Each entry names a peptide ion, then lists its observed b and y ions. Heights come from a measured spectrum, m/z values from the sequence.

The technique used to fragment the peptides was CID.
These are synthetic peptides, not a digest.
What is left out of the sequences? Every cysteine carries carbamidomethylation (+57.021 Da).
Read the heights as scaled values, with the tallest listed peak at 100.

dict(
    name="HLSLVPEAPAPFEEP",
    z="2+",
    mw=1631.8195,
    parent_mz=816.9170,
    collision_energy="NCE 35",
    data=[(245.11, 1, "y2"), (251.15, 1, "b2"), (338.18, 1, "b3"), (374.16, 1, "y3"), (424.24, 1, "b8(2+)"), (451.27, 2, "b4"), (508.28, 1, "b10(2+)"), (521.22, 1, "y4"), (550.33, 52, "b5"), (618.28, 12, "y5"), (630.34, 1, "b12(2+)"), (647.39, 1, "b6"), (689.31, 1, "y6"), (694.86, 6, "b13(2+)"), (759.39, 100, "b14(2+)"), (776.43, 7, "b7"), (786.37, 17, "y7"), (847.47, 18, "b8"), (857.40, 5, "y8"), (944.52, 1, "b9"), (986.45, 1, "y9"), (1015.56, 22, "b10"), (1083.50, 53, "y10"), (1112.61, 1, "b11"), (1182.57, 1, "y11"), (1259.68, 2, "b12"), (1295.65, 1, "y12"), (1382.68, 1, "y13"), (1388.72, 5, "b13"), (1517.76, 5, "b14")]
)

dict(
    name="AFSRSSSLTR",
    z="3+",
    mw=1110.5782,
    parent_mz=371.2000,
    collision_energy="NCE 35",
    data=[(138.59, 1, "y2(2+)"), (175.12, 1, "y1"), (195.13, 1, "y3(2+)"), (219.11, 11, "b2"), (231.63, 1, "b4(2+)"), (238.65, 2, "y4(2+)"), (275.14, 1, "b5(2+)"), (276.17, 4, "y2"), (282.16, 1, "y5(2+)"), (306.14, 1, "b3"), (318.66, 1, "b6(2+)"), (325.68, 1, "y6(2+)"), (362.17, 2, "b7(2+)"), (389.25, 4, "y3"), (403.73, 1, "y7(2+)"), (418.72, 1, "b8(2+)"), (447.24, 100, "y8(2+)"), (462.25, 1, "b4"), (469.24, 3, "b9(2+)"), (476.28, 4, "y4"), (520.78, 6, "y9(2+)"), (549.28, 1, "b5"), (563.31, 1, "y5"), (636.31, 1, "b6"), (650.35, 1, "y6"), (723.34, 1, "b7"), (806.45, 1, "y7"), (836.43, 1, "b8"), (937.47, 1, "b9")]
)

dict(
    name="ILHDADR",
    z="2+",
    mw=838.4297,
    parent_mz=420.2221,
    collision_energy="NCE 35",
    data=[(175.12, 5, "y1"), (227.18, 6, "b2"), (238.61, 1, "y4(2+)"), (240.13, 1, "b4(2+)"), (290.15, 1, "y2"), (307.14, 100, "y5(2+)"), (333.17, 1, "b6(2+)"), (361.18, 6, "y3"), (363.68, 29, "y6(2+)"), (364.23, 29, "b3"), (476.21, 19, "y4"), (479.26, 2, "b4"), (550.30, 6, "b5"), (613.27, 31, "y5"), (665.33, 5, "b6"), (726.35, 2, "y6")]
)

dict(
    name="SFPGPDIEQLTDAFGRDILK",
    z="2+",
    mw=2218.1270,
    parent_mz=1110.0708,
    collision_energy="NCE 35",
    data=[(332.16, 1, "b3"), (373.28, 5, "y3"), (389.18, 1, "b4"), (486.23, 1, "b5"), (488.31, 4, "y4"), (568.31, 1, "y10(2+)"), (601.26, 1, "b6"), (644.41, 5, "y5"), (688.88, 1, "y12(2+)"), (701.43, 14, "y6"), (714.35, 3, "b7"), (753.40, 1, "y13(2+)"), (809.94, 31, "y14(2+)"), (843.39, 3, "b8"), (848.50, 11, "y7"), (866.42, 3, "b16(2+)"), (867.46, 1, "y15(2+)"), (915.98, 14, "y16(2+)"), (919.54, 100, "y8"), (923.93, 4, "b17(2+)"), (944.49, 10, "y17(2+)"), (971.45, 7, "b9"), (1034.56, 11, "y9"), (1037.02, 8, "b19(2+)"), (1066.55, 46, "y19(2+)"), (1084.53, 8, "b10"), (1135.61, 14, "y10"), (1185.58, 2, "b11"), (1248.69, 11, "y11"), (1300.61, 24, "b12"), (1371.64, 3, "b13"), (1376.75, 14, "y12"), (1505.80, 14, "y13"), (1518.71, 1, "b14"), (1575.73, 2, "b15"), (1618.88, 17, "y14"), (1731.83, 2, "b16"), (1733.91, 1, "y15"), (1830.96, 3, "y16"), (1846.86, 6, "b17"), (1887.98, 4, "y17"), (1959.94, 3, "b18"), (1985.03, 3, "y18")]
)

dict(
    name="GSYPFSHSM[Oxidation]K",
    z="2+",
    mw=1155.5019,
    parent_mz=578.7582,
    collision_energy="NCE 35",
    data=[(294.15, 2, "y2"), (303.14, 1, "y5(2+)"), (308.12, 2, "b3"), (376.67, 1, "y6(2+)"), (381.18, 7, "y3"), (405.18, 2, "b4"), (425.20, 100, "y7(2+)"), (506.73, 37, "y8(2+)"), (518.24, 6, "y4"), (550.25, 2, "y9(2+)"), (552.25, 7, "b5"), (605.27, 12, "y5"), (639.28, 1, "b6"), (752.34, 7, "y6"), (776.34, 4, "b7"), (849.39, 79, "y7"), (863.37, 3, "b8"), (1010.40, 7, "b9"), (1012.46, 2, "y8")]
)

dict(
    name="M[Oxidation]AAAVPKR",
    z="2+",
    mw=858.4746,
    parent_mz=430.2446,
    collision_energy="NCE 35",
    data=[(175.12, 13, "y1"), (219.08, 50, "b2"), (250.17, 2, "y4(2+)"), (285.69, 4, "y5(2+)"), (290.12, 36, "b3"), (303.21, 4, "y2"), (321.21, 18, "y6(2+)"), (343.19, 3, "b7(2+)"), (356.73, 4, "y7(2+)"), (361.15, 34, "b4"), (400.27, 100, "y3"), (460.22, 28, "b5"), (499.34, 47, "y4"), (557.28, 4, "b6"), (570.37, 89, "y5"), (641.41, 67, "y6"), (685.37, 3, "b7"), (712.45, 6, "y7")]
)